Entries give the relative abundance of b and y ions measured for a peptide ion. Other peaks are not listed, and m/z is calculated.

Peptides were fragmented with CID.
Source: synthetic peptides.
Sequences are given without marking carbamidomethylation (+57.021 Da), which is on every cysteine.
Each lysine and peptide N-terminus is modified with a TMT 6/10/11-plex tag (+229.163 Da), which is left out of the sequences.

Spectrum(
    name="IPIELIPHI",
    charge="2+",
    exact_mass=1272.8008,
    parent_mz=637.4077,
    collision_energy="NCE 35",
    ions=[(269.161,9,"y2"),(343.254,10,"b1"),(366.214,67,"y3"),(479.298,2,"y4"),(553.391,1,"b3"),(571.860,34,"b8²⁺"),(592.382,3,"y5"),(682.434,11,"b4"),(795.518,27,"b5"),(908.602,100,"b6"),(931.561,10,"y8"),(1005.655,2,"b7")]
)

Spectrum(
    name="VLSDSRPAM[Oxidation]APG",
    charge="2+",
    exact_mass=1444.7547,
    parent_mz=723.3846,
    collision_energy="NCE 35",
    ions=[(329.239,10,"b1"),(401.697,1,"y8²⁺"),(442.323,7,"b2"),(444.261,3,"b6²⁺"),(459.211,2,"y9²⁺"),(528.306,2,"b8²⁺"),(529.355,3,"b3"),(559.254,4,"y6"),(601.824,7,"b9²⁺"),(637.342,14,"b10²⁺"),(644.382,100,"b4"),(685.869,12,"b11²⁺"),(731.414,2,"b5"),(802.388,67,"y8"),(887.515,7,"b6"),(917.415,3,"y9"),(1004.447,7,"y10"),(1117.531,10,"y11"),(1273.677,2,"b10")]
)

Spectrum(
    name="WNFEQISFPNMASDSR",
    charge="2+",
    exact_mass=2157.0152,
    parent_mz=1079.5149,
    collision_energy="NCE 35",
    ions=[(377.178,2,"y3"),(416.250,12,"b1"),(464.210,3,"y4"),(530.292,16,"b2"),(535.247,4,"y5"),(556.245,1,"y10²⁺"),(666.288,4,"y6"),(676.817,2,"y12²⁺"),(677.361,16,"b3"),(780.331,4,"y7"),(806.403,46,"b4"),(871.894,1,"y15²⁺"),(877.383,75,"y8"),(934.462,75,"b5"),(1024.452,35,"y9"),(1047.546,100,"b6"),(1111.484,67,"y10"),(1134.578,35,"b7"),(1224.568,31,"y11"),(1281.646,29,"b8"),(1352.626,27,"y12"),(1481.669,15,"y13"),(1492.742,5,"b10"),(1623.783,4,"b11"),(1628.737,11,"y14"),(1694.820,6,"b12"),(1742.780,20,"y15"),(1781.852,3,"b13"),(1896.879,31,"b14"),(1983.911,4,"b15")]
)

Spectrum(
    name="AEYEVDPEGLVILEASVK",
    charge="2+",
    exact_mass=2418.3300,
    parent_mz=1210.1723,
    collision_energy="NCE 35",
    ions=[(376.276,5,"y1"),(430.250,4,"b2"),(475.344,2,"y2"),(562.376,5,"y3"),(593.313,5,"b3"),(633.413,9,"y4"),(693.924,2,"y11²⁺"),(722.356,17,"b4"),(762.456,5,"y5"),(821.424,11,"b5"),(875.540,10,"y6"),(936.451,100,"b6"),(988.624,8,"y7"),(995.551,1,"y16²⁺"),(1033.504,1,"b7"),(1087.692,5,"y8"),(1162.547,7,"b8"),(1257.798,8,"y10"),(1332.652,5,"b10"),(1386.841,1,"y11"),(1431.720,8,"b11"),(1483.893,67,"y12"),(1544.805,6,"b12"),(1598.920,8,"y13"),(1657.889,3,"b13"),(1697.989,3,"y14"),(1786.931,4,"b14"),(1827.031,1,"y15"),(1857.968,2,"b15"),(1990.095,1,"y16")]
)

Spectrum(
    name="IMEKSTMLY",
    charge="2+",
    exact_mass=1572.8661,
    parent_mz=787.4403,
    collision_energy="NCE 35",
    ions=[(343.254,7,"b1"),(474.295,4,"b2"),(480.801,6,"b4²⁺"),(524.317,7,"b5²⁺"),(574.841,35,"b6²⁺"),(603.337,9,"b3"),(640.361,74,"b7²⁺"),(696.903,100,"b8²⁺"),(960.595,2,"b4"),(971.543,9,"y6"),(1100.586,5,"y7"),(1148.675,1,"b6"),(1231.626,14,"y8"),(1279.715,1,"b7")]
)

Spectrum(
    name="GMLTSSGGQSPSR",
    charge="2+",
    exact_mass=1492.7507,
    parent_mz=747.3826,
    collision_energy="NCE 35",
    ions=[(287.192,16,"b1"),(359.204,16,"y3"),(418.232,42,"b2"),(446.236,11,"y4"),(482.228,11,"y10²⁺"),(531.316,47,"b3"),(574.294,11,"y5"),(604.290,21,"y12²⁺"),(631.316,16,"y6"),(632.364,47,"b4"),(688.337,26,"y7"),(719.396,100,"b5"),(775.369,26,"y8"),(806.428,21,"b6"),(862.401,53,"y9"),(863.449,26,"b7"),(920.471,16,"b8"),(963.449,79,"y10"),(1048.529,37,"b9"),(1076.533,26,"y11"),(1135.562,37,"b10"),(1207.574,16,"y12"),(1319.646,21,"b12")]
)

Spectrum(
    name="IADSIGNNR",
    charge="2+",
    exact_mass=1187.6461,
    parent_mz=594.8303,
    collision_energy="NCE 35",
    ions=[(175.119,2,"y1"),(230.617,23,"y4²⁺"),(289.162,1,"y2"),(330.675,3,"y6²⁺"),(343.254,21,"b1"),(403.205,2,"y3"),(414.291,9,"b2"),(460.226,4,"y4"),(529.318,100,"b3"),(573.310,35,"y5"),(616.350,8,"b4"),(660.342,100,"y6"),(729.434,14,"b5"),(775.369,8,"y7"),(786.456,6,"b6"),(846.406,31,"y8"),(900.499,6,"b7"),(1014.542,9,"b8")]
)

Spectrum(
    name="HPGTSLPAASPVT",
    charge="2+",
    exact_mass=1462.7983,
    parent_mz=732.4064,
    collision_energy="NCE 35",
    ions=[(316.187,31,"y3"),(367.229,17,"b1"),(403.219,17,"y4"),(411.737,4,"b6²⁺"),(460.264,3,"b7²⁺"),(474.256,2,"y5"),(495.782,20,"b8²⁺"),(521.303,2,"b3"),(531.301,31,"b9²⁺"),(574.817,50,"b10²⁺"),(622.351,4,"b4"),(623.343,18,"b11²⁺"),(642.346,57,"y7"),(672.877,100,"b12²⁺"),(709.383,9,"b5"),(755.430,4,"y8"),(822.467,87,"b6"),(842.462,1,"y9"),(919.520,1,"b7"),(990.557,19,"b8"),(1061.594,44,"b9"),(1097.584,15,"y12"),(1148.626,77,"b10")]
)

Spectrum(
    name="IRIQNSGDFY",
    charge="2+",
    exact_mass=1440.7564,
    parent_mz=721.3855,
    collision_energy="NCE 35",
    ions=[(329.150,1,"y2"),(471.290,1,"b6²⁺"),(499.355,2,"b2"),(557.314,100,"b8²⁺"),(630.849,14,"b9²⁺"),(740.498,1,"b4"),(1113.621,3,"b8")]
)

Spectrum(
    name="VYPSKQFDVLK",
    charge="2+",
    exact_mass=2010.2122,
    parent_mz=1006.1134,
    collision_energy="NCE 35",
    ions=[(329.239,19,"b1"),(376.276,21,"y1"),(489.360,12,"y2"),(492.302,27,"b2"),(581.355,2,"b6²⁺"),(588.428,63,"y3"),(589.355,13,"b3"),(668.424,3,"y7²⁺"),(676.387,3,"b4"),(703.455,10,"y4"),(711.940,4,"y8²⁺"),(712.403,49,"b8²⁺"),(760.466,60,"y9²⁺"),(761.937,16,"b9²⁺"),(818.479,18,"b10²⁺"),(841.998,100,"y10²⁺"),(850.524,11,"y5"),(978.582,10,"y6"),(1033.645,6,"b5"),(1161.703,9,"b6"),(1308.772,8,"b7"),(1335.840,5,"y7"),(1422.872,11,"y8"),(1423.799,82,"b8"),(1519.925,57,"y9"),(1522.867,12,"b9"),(1635.951,20,"b10"),(1682.988,22,"y10")]
)

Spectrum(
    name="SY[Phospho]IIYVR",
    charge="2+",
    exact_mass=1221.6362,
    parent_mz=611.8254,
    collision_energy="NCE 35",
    ions=[(175.119,8,"y1"),(274.187,42,"y2"),(275.671,4,"y4²⁺"),(317.202,3,"b1"),(437.251,36,"y3"),(550.335,8,"y4"),(560.232,6,"b2"),(663.419,5,"y5"),(673.316,28,"b3"),(786.400,83,"b4"),(906.448,6,"y6"),(949.463,100,"b5"),(1048.532,55,"b6")]
)